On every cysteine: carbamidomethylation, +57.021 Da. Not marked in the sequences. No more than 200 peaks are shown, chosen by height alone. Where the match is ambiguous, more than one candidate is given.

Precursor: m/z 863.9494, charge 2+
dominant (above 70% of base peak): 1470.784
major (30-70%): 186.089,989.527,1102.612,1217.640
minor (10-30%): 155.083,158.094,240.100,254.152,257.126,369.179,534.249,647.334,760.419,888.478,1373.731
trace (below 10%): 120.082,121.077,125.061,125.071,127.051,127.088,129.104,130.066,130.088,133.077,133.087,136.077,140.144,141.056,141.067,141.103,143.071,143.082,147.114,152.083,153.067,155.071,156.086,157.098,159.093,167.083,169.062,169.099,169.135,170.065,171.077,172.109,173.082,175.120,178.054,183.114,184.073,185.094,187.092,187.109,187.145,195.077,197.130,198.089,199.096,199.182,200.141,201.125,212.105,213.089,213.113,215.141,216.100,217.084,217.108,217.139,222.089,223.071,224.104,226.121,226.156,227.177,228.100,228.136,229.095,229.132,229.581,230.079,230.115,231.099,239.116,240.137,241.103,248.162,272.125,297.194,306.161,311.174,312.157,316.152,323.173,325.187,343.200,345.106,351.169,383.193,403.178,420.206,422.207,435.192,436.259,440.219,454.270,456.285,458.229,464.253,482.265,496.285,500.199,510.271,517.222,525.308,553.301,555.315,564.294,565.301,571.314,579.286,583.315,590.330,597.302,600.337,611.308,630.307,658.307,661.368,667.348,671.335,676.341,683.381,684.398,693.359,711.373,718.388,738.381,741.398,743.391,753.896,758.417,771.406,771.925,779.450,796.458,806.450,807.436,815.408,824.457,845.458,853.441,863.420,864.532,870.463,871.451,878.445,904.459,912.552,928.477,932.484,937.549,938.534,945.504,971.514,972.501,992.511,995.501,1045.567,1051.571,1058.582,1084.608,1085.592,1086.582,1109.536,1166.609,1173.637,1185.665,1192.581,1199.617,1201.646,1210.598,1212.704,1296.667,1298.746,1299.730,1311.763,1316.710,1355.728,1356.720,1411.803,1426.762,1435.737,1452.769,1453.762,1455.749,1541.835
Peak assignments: y13 (1470.78), y10 (1217.64), b2 (186.09), y8 (989.53), y9 (1102.61), int(PGVD) (369.18), y12 (1373.73), y7 (888.48), b3 (257.13), int(PG) (155.08), y5 (647.33), y6 (760.42), y4 (534.25), a2 (158.09), b3-17 (240.10), int(PGV) (254.15), y11 (1316.71), y13-17 (1453.76), y1 (175.12), int(PGVDL) (482.27), y13-18 (1452.77), b2-17 (169.06), y7-17 (871.45), b3-18 (239.12), y3 (420.21), y14 (1541.84), y2 (306.16), y8-17 (972.50), y4-17 (517.22), int(APG) (226.12), int(GV-28) (129.10), int(TQ) (230.12), int(AP-28) (141.10), int(PGVDLT) (583.32), int(PG-28) (127.09), b2 M+1 (187.09), int(GVD) (272.13), int(TQ-18) (212.11), y5-17 (630.31), int(APGV) (325.19), y3-17 (403.18), int(LTQ) (343.20), int(LL-28) (199.18), int(AP) (169.10), int(LN) (228.14), y9-17 (1085.59), a3 (229.13), y8-18 (971.51), y9-18 (1084.61), y6-17 (743.39), b3-17 M+1 (241.10), int(LT) (215.14), int(DLTQ) (458.23), int(LT-28) (187.15), int(LL) (227.18), int(AAP) (240.14), int(LTQL) (456.29), b6 (510.27), int(GV) (157.10), int(PG) M+1 (156.09), int(LN-28) (200.14), int(NN) (229.10), b2-17 M+1 (170.07), y12-18 (1355.73), int(LT-18) (197.13), b8 (738.38), int(AA) (143.08)
Proposed peptide: NAAPGVDLTQLLNNMR
Estimated confidence: 99%
Calculated monoisotopic mass: 1725.8832 Da
Intensity explained: 79%
Backbone bonds with an ion: 14 of 15
Precursor neutral mass: 1725.884 Da
Peptide ends: one end was not made by the enzyme

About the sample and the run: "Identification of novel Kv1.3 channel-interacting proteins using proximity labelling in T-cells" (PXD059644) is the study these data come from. The biological source of the sample is Homo sapiens. Digestion enzyme: trypsin. Acquisition instrument: Q Exactive. Fragments with a clear isotope pattern were recalculated as singly charged ions.